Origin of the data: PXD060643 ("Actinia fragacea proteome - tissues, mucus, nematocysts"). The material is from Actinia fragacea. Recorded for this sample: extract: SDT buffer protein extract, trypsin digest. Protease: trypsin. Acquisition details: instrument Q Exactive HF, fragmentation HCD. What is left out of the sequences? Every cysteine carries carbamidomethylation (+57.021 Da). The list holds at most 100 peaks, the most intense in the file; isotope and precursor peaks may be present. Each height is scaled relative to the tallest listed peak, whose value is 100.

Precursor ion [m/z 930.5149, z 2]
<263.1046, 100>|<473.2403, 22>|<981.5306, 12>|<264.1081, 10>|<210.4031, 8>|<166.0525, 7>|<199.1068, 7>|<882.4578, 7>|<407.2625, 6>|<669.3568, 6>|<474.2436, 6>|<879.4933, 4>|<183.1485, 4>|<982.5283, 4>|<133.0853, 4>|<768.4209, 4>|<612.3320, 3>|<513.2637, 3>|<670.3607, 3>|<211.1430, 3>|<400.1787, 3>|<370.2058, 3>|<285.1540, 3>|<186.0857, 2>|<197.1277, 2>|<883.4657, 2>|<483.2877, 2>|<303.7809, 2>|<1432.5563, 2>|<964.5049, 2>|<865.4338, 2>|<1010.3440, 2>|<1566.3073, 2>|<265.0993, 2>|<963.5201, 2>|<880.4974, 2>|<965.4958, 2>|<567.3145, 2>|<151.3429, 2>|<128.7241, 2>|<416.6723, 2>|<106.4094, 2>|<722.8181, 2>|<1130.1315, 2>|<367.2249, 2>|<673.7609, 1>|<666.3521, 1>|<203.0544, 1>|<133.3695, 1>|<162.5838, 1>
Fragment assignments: y1 = 166.0525; internal-PI-CO = 183.1485; internal-GQ = 186.0857; internal-VP = 197.1277; y2-CH4SO = 199.1068; internal-PI = 211.1430; y2 = 263.1046; y2 M+1 = 264.1081; internal-VGQ = 285.1540; internal-GVNV = 370.2058; internal-DVGQ = 400.1787; internal-VPIP = 407.2625; y4 = 473.2403; y4 M+1 = 474.2436; b6 = 612.3320; b7 = 669.3568; b7 M+1 = 670.3607; b8 = 768.4209; b9-NH3 = 865.4338; y8 = 879.4933; y8 M+1 = 880.4974; b9 = 882.4578; b9 M+1 = 883.4657; b10-H2O = 963.5201; b10-NH3 = 964.5049; b10 = 981.5306; b10 M+1 = 982.5283
Putative peptide: VDVGQIGVNVPIPVPLPM(+15.99) (favoured) or VDVGQIGVNVPIPVPLP(+15.99)M (outside chance)